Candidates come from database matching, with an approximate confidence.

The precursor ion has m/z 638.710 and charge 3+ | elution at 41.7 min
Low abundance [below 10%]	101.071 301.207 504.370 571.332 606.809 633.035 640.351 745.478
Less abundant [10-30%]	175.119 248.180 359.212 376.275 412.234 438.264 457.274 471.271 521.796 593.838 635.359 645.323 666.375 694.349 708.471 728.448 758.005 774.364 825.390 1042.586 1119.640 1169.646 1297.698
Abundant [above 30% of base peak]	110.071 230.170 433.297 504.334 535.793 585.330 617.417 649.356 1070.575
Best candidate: [TMT6plex]-RLQGEGAEVQLAGK[TMT6plex] - 99%
Formula: C77[13C]8H146N22[15N]2O25 | Monoisotopic mass: 1913.1100 Da | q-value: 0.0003 | Organism: Felis catus | Observed mass: 1913.108 Da
Peak labels: 101.071 is imm(Q) | 230.170 is tag ion | 376.275 is y1 | 433.297 is y2 | 471.271 is b7(2+) | 504.334 is y3 | 535.793 is b8(2+) | 585.330 is b9(2+) | 617.417 is y4 | 633.035 is prec-NH3(3+) | 640.351 is b10-H2O(2+) | 649.356 is b10(2+) | 728.448 is y5-NH3 | 745.478 is y5 | 1042.586 is a8 | 1070.575 is b8 | 1169.646 is b9 | 1297.698 is b10

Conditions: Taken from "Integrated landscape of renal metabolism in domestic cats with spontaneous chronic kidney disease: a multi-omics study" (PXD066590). Species sampled: Felis catus. Sample conditions: material: kidney cortex. Enzymatic digestion was performed using trypsin. Instrument = Orbitrap Fusion Lumos.